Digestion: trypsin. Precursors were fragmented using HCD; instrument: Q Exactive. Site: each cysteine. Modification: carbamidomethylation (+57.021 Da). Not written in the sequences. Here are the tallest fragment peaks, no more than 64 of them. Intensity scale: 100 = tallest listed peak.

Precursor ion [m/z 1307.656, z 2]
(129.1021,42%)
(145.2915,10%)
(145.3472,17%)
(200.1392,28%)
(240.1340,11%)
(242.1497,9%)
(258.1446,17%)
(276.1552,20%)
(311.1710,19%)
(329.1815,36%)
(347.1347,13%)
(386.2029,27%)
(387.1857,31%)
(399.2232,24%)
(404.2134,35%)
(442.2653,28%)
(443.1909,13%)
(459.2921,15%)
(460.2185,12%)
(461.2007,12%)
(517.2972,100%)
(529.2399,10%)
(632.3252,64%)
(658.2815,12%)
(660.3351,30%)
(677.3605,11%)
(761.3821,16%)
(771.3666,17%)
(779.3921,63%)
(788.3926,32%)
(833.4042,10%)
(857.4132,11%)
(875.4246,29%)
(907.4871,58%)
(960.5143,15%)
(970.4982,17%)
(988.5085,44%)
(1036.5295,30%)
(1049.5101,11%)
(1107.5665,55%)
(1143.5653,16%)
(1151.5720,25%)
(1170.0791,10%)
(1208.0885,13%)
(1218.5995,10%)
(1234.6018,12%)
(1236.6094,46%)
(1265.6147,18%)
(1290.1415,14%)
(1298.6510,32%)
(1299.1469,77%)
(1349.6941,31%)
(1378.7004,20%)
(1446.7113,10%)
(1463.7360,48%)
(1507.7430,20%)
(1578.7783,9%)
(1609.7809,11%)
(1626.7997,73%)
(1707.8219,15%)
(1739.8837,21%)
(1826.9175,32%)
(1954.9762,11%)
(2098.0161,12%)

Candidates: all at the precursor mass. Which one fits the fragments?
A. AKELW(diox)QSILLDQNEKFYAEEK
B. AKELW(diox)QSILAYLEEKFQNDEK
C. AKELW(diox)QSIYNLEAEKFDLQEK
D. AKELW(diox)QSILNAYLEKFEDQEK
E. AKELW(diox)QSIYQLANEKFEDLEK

Candidate C. Ion types: b and y; matched: 16 for A, 16 for B, 34 for C, 17 for D and 18 for E.

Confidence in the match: 90%
Peak labels: 129.1021 -> y1-H2O; 200.1392 -> b2; 242.1497 -> int(LQ); 258.1446 -> y2-H2O; 276.1552 -> y2; 311.1710 -> b3-H2O; 329.1815 -> b3; 347.1347 -> int(W(diox)Q); 386.2029 -> y3-H2O; 387.1857 -> y3-NH3; 404.2134 -> y3; 442.2653 -> b4; 443.1909 -> int(ELW(diox)-H2O); 460.2185 -> int(LW(diox)Q); 461.2007 -> int(ELW(diox)); 517.2972 -> y4; 632.3252 -> y5; 660.3351 -> b5; 761.3821 -> y6-H2O; 771.3666 -> b6-NH3; 779.3921 -> y6; 788.3926 -> b6; 857.4132 -> b7-H2O; 875.4246 -> b7; 907.4871 -> y7; 960.5143 -> a8; 970.4982 -> b8-H2O; 988.5085 -> b8; 1036.5295 -> y8; 1049.5101 -> b17++; 1107.5665 -> y9; 1143.5653 -> y18++; 1151.5720 -> b9; 1170.0791 -> b19++; 1208.0885 -> y19++; 1218.5995 -> y10-H2O; 1234.6018 -> b20++; 1236.6094 -> y10; 1265.6147 -> b10; 1298.6510 -> precursor-H2O++; 1299.1469 -> precursor-NH3++; 1349.6941 -> y11; 1378.7004 -> b11; 1446.7113 -> y12-NH3; 1463.7360 -> y12; 1507.7430 -> b12; 1578.7783 -> b13; 1609.7809 -> y13-NH3; 1626.7997 -> y13; 1707.8219 -> b14; 1739.8837 -> y14; 1826.9175 -> y15; 1954.9762 -> y16; 2098.0161 -> b17